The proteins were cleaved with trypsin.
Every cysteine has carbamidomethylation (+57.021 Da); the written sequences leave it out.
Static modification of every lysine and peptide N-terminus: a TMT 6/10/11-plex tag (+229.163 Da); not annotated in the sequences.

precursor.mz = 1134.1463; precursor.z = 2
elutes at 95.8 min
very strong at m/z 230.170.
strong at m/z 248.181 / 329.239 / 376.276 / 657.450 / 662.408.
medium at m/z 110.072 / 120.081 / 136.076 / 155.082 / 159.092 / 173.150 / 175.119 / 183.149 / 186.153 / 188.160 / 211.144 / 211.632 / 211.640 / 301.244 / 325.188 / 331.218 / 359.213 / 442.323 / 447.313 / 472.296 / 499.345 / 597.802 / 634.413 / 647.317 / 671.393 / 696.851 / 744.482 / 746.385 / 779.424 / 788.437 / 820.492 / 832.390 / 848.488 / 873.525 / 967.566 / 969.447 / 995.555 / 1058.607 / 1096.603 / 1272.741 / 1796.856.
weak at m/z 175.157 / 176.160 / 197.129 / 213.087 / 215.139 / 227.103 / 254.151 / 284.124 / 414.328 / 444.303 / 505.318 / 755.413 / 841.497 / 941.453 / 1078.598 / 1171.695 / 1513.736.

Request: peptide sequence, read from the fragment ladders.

Precursor: m/z 1134.1463; charge: 2+; neutral mass: 2266.278 Da.

Here is the y series, read from the C-terminus and starting from water plus a proton (19.018):
y1 376.276: +357.258 = K(+229.16)
y2 447.313: +71.037 = A
y4 657.450: +210.137 = maybe L/I + P; order not shown
y5 744.482: +87.032 = S
y6 873.525: +129.043 = E
y8 1058.607: +185.082 = maybe A + N, or G + Q; order not shown
y9 1171.695: +113.088 = L/I
y10 1272.741: +101.046 = T
From the final y ion to the whole peptide (MH+): 994.54 = a gap (residues unknown)

Reading from the N-terminal end, the b series starts at a proton (1.007):
b1 329.239: +328.232 = V with the terminal +229.16
b2 442.323: +113.084 = L/I
b3 499.345: +57.022 = G
b4 662.408: +163.063 = Y
b5 848.488: +186.080 = W
b6 995.555: +147.067 = F
b7 1096.603: +101.048 = T

Combined: VLGYWFTL{185.082}ES{210.137}AK. These steps give only the mass of each gap. L stands for leucine or isoleucine, which have the same mass.

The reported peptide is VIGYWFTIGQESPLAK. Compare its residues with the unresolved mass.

The gap of 185.082 is GQ, calculated 185.080.
The gap of 210.137 is PL, calculated 210.137.
The peptide's calculated mass is 2266.277 Da.

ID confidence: 99%
Annotated peaks: {"immonium F": 120.081, "immonium Y": 136.076, "immonium W": 159.092, "PL-CO internal": 183.149, "TI-H2O internal": 197.129, "PL internal": 211.144, "TI internal": 215.139, "cleaved tag": 230.170, "a1": 301.244, "b1": 329.239, "y1": 376.276, "a2": 414.328, "b2": 442.323, "y2": 447.313, "b3": 499.345, "a4": 634.413, "y4": 657.450, "b4": 662.408, "y5": 744.482, "a5": 820.492, "b5": 848.488, "y6": 873.525, "a6": 967.566, "b6": 995.555, "y8": 1058.607, "b7-H2O": 1078.598, "b7": 1096.603, "y9": 1171.695, "y10": 1272.741}